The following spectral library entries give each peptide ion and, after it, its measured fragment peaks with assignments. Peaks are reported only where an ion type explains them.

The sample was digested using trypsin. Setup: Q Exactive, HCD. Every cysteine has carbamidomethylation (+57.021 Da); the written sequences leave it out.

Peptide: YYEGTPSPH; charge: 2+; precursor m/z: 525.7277
```
74.061|10 imm(T)
84.045|9 imm(E-H2O)
102.055|7 imm(E)
110.071|10 imm(H)
136.075|100 imm(Y)
141.065|4 internal-GT-H2O
156.076|9 y1
159.076|9 internal-GT
185.090|4 internal-PS
187.071|6 internal-EG
235.116|7 y2-H2O
253.128|35 y2
265.116|4 internal-YE-CO
293.112|6 internal-YE
299.138|80 a2
327.132|16 b2
419.201|4 y4-H2O
437.212|25 y4
538.256|4 y5
577.271|10 y6-H2O
595.279|11 y6
706.310|17 y7-H2O
724.321|26 y7
887.381|7 y8
```
Est. probability: 0.99

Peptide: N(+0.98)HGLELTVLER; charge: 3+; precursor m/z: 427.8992
```
102.055|17 imm(E)
110.071|16 imm(H)
175.118|68 y1
225.097|16 a2
304.160|33 y2
310.112|7 b3
417.244|100 y3
421.896|6 precursor-H2O 3+
423.197|6 b4
516.313|68 y4
524.245|5 a5
534.224|20 b5-H2O
552.237|41 b5
617.364|31 y5
647.309|5 b6-H2O
665.320|20 b6
748.356|18 b7-H2O
749.344|6 b7-NH3
847.425|6 b8-H2O
```
Est. probability: 0.99